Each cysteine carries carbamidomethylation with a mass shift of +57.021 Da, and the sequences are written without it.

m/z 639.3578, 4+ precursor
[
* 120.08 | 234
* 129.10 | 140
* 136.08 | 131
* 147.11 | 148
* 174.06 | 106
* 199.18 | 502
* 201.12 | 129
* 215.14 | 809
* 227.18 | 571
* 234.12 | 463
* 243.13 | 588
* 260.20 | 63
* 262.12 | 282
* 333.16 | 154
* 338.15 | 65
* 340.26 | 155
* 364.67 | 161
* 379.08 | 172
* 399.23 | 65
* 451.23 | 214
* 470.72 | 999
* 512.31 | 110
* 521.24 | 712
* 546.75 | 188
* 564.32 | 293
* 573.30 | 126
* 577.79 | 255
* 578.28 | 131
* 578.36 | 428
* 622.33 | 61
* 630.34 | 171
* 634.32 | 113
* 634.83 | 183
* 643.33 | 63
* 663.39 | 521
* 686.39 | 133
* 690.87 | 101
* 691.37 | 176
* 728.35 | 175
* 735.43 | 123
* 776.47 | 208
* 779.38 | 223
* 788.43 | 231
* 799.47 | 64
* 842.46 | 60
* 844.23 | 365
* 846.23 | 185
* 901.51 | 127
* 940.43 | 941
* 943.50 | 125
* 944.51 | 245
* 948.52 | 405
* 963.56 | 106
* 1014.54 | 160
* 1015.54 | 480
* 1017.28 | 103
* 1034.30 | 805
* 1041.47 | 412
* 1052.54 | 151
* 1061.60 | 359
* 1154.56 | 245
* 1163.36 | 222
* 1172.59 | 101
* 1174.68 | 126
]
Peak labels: 338.15: b3; 340.26: internal LLL; 364.67: y6(2+); 399.23: internal LN[+0.9840]GL; 451.23: b4; 470.72: y8(2+); 521.24: y9(2+); 564.32: b5; 577.79: y10(2+); 634.32: y11(2+); 663.39: b6; 690.87: y12(2+); 728.35: y6; 776.47: b7; 940.43: y8; 948.52: b9; 1041.47: y9; 1061.60: b10; 1154.56: y10; 1174.68: b11
Likeliest peptide: AHELLVLN[+0.9840]GLLLIITPDSSHQNR
Probability: 99%
Alternatives: none close
Monoisotopic mass: 2553.3915 Da
Error: +4.1 ppm
Bond coverage: 13 of 22
Protein match: S-adenosylmethionine sensor upstream of mTORC1 (SAMTOR, Q1RMZ1)
Observed mass: 2553.402 Da
Order taken from the database: A1-E3, N8-G9, P16-D17, S18-R23

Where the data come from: organism=Homo sapiens. Protease for the digest: trypsin. Fragmented by HCD.